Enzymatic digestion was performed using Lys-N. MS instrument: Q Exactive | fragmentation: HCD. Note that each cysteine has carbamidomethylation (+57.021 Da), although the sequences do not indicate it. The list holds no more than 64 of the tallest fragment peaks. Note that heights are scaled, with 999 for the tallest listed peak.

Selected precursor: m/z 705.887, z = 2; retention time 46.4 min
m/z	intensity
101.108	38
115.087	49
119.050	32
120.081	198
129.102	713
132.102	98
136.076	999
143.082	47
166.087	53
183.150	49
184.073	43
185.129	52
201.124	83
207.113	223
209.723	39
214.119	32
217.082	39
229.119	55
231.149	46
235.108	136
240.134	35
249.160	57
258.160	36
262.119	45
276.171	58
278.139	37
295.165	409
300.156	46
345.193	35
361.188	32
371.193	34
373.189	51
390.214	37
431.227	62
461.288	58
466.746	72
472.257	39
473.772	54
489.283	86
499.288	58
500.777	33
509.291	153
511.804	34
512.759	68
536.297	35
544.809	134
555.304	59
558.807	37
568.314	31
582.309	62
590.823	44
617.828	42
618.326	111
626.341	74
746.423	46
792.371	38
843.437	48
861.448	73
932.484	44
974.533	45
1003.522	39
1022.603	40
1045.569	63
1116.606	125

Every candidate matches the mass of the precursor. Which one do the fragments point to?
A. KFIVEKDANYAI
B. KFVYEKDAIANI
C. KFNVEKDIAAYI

C (KFNVEKDIAAYI). b and y ion matches: 4 for A, 3 for B and 13 for C.

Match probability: 99%
Assignments: 132.102 [y1], 295.165 [y2], 276.171 [b2], 390.214 [b3], 489.283 [b4], 618.326 [b5], 746.423 [b6], 861.448 [b7], 431.227 [b7++], 974.533 [b8], 1045.569 [b9], 1116.606 [b10], 558.807 [b10++], 258.160 [b2-H2O], 373.189 [b3-NH3], 472.257 [b4-NH3], 843.437 [b7-H2O], 101.108 [a1], 461.288 [a4], 115.087 [AA-CO internal], 143.082 [AA internal], 185.129 [IA internal], 201.124 [VE-CO internal], 207.113 [AY-CO internal], 214.119 [NV internal], 229.119 [VE internal], 235.108 [AY internal], 262.119 [FN internal], 300.156 [DIA internal], 361.188 [FNV internal], 371.193 [DIAA internal], 120.081 [imm(F)], 136.076 [imm(Y)]